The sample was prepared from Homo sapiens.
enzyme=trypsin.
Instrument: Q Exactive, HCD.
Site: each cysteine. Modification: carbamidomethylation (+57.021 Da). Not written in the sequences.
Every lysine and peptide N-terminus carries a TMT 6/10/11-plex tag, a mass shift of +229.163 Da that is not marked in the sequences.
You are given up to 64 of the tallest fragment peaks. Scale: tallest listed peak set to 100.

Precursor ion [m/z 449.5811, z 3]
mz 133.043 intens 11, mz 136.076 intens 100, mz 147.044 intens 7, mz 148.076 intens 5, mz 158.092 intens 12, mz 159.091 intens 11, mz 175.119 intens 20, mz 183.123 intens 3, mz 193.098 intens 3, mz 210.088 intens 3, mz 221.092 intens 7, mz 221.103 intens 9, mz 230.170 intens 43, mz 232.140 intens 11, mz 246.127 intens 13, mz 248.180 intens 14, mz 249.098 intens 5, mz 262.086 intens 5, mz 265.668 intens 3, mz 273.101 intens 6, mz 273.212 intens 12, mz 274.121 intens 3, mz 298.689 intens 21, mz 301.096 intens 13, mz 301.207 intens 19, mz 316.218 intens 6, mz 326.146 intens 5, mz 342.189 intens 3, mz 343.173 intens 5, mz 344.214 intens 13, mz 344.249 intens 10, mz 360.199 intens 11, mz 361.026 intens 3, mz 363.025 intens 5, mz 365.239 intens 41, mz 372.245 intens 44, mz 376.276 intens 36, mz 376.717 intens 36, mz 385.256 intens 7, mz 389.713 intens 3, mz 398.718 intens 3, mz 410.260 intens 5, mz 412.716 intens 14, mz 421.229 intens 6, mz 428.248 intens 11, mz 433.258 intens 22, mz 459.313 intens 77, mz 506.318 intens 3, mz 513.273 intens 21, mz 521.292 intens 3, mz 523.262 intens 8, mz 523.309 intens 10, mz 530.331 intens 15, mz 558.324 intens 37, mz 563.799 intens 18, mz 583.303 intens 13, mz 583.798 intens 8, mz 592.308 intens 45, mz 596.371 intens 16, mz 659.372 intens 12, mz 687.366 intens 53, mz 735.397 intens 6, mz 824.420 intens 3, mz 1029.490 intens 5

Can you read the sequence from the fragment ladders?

Precursor (3+) at m/z 449.5811: neutral mass 1345.721 Da.

From a start of one proton (1.007), the b ions read from the N-terminal end:
b1 301.207: +300.200 = A with the terminal +229.16
b2 372.245: +71.038 = A
b3 558.324: +186.079 = W
b4 687.366: +129.042 = E
b5 824.420: +137.054 = H
From the final b ion to the full peptide (MH+, water subtracted): 504.30 = perhaps K(+229.16) + M(+15.99) (order unknown)

Result: AAWEH<gap 504.30>, incomplete where a mass is shown.

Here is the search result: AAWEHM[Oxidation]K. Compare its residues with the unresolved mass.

- M[Oxidation]K[TMT6plex]: calculated 504.293, observed 504.30
The peptide's calculated mass is 1345.722 Da.

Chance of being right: 99%
Assignments: {"immonium W": 159.091, "tag ion": 230.170, "a1": 273.212, "b1": 301.207, "a2": 344.249, "b2": 372.245, "y1": 376.276, "b5^2+": 412.716, "p-CH4SO^3+": 428.248, "y2-CH4SO": 459.313, "y2": 523.309, "a3": 530.331, "b3": 558.324, "y3-CH4SO": 596.371, "a4": 659.372, "b4": 687.366, "b5": 824.420}